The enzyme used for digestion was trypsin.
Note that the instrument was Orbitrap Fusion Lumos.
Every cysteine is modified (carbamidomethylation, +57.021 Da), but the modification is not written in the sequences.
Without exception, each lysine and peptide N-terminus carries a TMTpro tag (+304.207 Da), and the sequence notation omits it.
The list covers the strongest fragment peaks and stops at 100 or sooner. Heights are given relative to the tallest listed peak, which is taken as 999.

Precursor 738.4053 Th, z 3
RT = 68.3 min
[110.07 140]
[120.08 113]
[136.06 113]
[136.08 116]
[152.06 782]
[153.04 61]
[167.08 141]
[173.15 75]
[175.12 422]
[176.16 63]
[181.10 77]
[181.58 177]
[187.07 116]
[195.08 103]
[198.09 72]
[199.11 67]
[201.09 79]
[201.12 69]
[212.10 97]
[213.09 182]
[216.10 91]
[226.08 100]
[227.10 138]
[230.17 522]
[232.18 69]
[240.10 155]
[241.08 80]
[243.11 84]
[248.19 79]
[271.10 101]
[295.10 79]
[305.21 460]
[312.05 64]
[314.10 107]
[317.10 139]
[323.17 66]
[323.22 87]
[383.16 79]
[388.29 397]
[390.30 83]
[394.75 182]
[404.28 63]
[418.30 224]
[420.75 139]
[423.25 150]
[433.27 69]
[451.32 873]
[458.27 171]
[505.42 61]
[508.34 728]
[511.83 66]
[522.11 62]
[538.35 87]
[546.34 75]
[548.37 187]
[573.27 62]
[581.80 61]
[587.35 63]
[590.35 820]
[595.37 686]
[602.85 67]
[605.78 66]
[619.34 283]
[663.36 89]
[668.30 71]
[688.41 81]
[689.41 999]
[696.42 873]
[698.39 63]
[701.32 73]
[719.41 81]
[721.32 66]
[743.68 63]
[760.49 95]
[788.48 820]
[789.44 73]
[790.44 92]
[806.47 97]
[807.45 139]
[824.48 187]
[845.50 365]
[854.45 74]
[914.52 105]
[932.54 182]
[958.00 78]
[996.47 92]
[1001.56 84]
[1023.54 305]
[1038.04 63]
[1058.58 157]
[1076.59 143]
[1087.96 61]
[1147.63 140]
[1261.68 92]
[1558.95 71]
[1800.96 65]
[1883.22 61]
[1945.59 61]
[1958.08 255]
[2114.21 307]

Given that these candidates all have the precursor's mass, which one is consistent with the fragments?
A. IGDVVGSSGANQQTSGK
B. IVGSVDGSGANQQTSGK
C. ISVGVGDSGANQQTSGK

The answer is IGDVVGSSGANQQTSGK, option A. Matches (b and y ions) = 14 for A, 11 for B and 11 for C.

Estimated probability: 0.99
Ions assigned: SGA-H2O internal at 198.09 | SGA internal at 216.10 | NQ internal at 243.11 | tag ion at 305.21 | a1 at 390.30 | b1 at 418.30 | y1 at 451.32 | y2 at 508.34 | b3 at 590.35 | y3 at 595.37 | b4 at 689.41 | y4 at 696.42 | a5 at 760.49 | b5 at 788.48 | y5-H2O at 806.47 | y5-NH3 at 807.45 | y5 at 824.48 | b6 at 845.50 | b7-H2O at 914.52 | b7 at 932.54 | b8-H2O at 1001.56 | b9-H2O at 1058.58 | b9 at 1076.59 | b10 at 1147.63 | b11 at 1261.68